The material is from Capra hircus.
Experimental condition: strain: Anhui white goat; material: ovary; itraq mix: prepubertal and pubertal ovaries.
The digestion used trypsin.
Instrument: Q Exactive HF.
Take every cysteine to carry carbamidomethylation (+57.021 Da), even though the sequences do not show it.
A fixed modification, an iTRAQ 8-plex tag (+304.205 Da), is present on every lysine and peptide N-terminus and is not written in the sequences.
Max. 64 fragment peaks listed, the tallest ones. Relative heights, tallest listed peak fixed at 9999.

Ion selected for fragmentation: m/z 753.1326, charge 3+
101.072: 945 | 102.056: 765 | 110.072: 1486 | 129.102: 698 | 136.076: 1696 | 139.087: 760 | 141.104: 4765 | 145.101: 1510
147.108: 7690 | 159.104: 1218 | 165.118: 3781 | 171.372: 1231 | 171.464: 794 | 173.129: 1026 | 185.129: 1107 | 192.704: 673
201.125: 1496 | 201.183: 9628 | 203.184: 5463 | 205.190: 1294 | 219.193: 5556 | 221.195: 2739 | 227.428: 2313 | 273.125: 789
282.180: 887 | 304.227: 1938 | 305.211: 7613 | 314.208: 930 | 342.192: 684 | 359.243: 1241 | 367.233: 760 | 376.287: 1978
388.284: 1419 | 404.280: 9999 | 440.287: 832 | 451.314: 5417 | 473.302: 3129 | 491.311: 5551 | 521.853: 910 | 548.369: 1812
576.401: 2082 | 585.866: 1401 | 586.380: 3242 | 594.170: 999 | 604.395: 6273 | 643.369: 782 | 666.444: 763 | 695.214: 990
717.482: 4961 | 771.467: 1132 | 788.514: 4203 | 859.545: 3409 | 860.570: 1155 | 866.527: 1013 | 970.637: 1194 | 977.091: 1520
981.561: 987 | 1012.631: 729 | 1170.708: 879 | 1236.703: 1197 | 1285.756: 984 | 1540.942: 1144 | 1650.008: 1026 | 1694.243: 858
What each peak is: {"b1": 404.280, "cleaved tag": 305.211, "b3": 604.395, "b2": 491.311, "y1": 451.314, "b4": 717.482, "b5": 788.514, "b6": 859.545, "b3-H2O": 586.380, "b2-H2O": 473.302, "a3": 576.401, "a1": 376.287, "y5 2+": 585.866, "y3": 970.637, "y9": 1540.942, "y6": 1285.756, "internal SIL": 314.208, "y5": 1170.708, "imm(E)": 102.056}
Candidate: VSILAAIDEASKK (almost certain, 99%)
Mods: only the fixed ones
Chemical formula: C80[13C]21H177N24[15N]3O29
Share of listed intensity explained: 44%
Bond coverage: 10 of 12
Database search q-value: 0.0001
Order not shown by the fragments: E9-A10, S11-K12